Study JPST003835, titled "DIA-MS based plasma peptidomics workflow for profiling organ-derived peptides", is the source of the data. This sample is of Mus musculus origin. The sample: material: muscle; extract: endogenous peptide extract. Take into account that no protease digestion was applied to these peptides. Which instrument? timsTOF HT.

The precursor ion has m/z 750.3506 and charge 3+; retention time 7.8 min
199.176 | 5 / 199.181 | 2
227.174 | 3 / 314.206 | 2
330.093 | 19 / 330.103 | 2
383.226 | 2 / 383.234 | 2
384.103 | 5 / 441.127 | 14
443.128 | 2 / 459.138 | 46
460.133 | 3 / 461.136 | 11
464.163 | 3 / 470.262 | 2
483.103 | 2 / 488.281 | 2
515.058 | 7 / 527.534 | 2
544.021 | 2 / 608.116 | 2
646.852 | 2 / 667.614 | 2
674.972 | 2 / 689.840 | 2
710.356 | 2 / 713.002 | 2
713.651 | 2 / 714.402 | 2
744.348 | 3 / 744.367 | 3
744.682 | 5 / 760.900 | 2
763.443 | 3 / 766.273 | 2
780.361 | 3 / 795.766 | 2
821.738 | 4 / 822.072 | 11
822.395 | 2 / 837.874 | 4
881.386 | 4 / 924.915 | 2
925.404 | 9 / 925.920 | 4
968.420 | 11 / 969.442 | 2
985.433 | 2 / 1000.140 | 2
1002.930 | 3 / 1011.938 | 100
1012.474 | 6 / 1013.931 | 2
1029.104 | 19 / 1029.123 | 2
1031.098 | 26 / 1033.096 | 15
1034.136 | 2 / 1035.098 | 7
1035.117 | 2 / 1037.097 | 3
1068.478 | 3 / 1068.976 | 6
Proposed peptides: {"IISSSSDGSNMEGESSYSKRK": 0.90}
Chemical formula: C90H149N27O38S; Monoisotopic mass: 2248.0278 Da; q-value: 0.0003; Neutral mass: 2248.030 Da
Peaks accounted for:
m/z 199.18: a2
m/z 227.17: b2
m/z 314.21: b3
m/z 383.23: b4-H2O
m/z 470.26: b5-H2O
m/z 488.28: b5
m/z 744.35: prec-H2O 3+
m/z 744.68: prec-NH3 3+
m/z 780.36: y14 2+
m/z 837.87: y15 2+
m/z 881.39: y16 2+
m/z 924.92: y17 2+
m/z 968.42: y18 2+
m/z 1002.93: y19-H2O 2+
m/z 1011.94: y19 2+
m/z 1068.48: y20 2+
m/z 1068.98: y20 2+ 13C